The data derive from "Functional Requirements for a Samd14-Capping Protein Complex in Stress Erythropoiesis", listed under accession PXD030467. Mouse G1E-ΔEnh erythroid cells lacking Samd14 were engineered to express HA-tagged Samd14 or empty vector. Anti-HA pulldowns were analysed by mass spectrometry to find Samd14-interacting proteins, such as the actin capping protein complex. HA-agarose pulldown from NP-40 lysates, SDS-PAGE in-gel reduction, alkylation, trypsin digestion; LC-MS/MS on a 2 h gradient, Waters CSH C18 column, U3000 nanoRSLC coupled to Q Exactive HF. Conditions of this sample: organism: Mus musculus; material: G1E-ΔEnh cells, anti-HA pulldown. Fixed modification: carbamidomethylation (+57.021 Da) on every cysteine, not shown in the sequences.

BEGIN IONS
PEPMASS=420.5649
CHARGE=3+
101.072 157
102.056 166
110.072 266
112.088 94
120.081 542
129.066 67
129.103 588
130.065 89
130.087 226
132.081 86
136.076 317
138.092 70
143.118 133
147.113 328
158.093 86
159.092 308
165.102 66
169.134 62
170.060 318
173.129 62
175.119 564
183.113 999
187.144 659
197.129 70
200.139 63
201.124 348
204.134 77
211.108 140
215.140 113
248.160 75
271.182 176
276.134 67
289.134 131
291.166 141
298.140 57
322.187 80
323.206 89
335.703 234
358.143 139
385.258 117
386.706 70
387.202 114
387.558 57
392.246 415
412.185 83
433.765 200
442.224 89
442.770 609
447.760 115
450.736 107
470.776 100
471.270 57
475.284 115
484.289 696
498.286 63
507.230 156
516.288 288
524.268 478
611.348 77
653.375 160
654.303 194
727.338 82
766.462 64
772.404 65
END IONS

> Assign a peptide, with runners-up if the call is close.
* EVM(ox)TLERPLR (0.99)

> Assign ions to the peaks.
- 102.056: a1
- 112.088: immonium R-17
- 158.093: y1-17
- 175.119: y1
- 201.124: a2
- 211.108: b2-18
- 271.182: y4(2+)
- 335.703: y5(2+)
- 358.143: b3-18
- 385.258: y3
- 392.246: y6(2+)
- 433.765: y7-18(2+)
- 442.770: y7(2+)
- 484.289: y8-64(2+)
- 516.288: y8(2+)
- 653.375: y5-17
- 766.462: y6-17

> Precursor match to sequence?
Theoretical m/z = 420.5641, thus error = +2.0 ppm.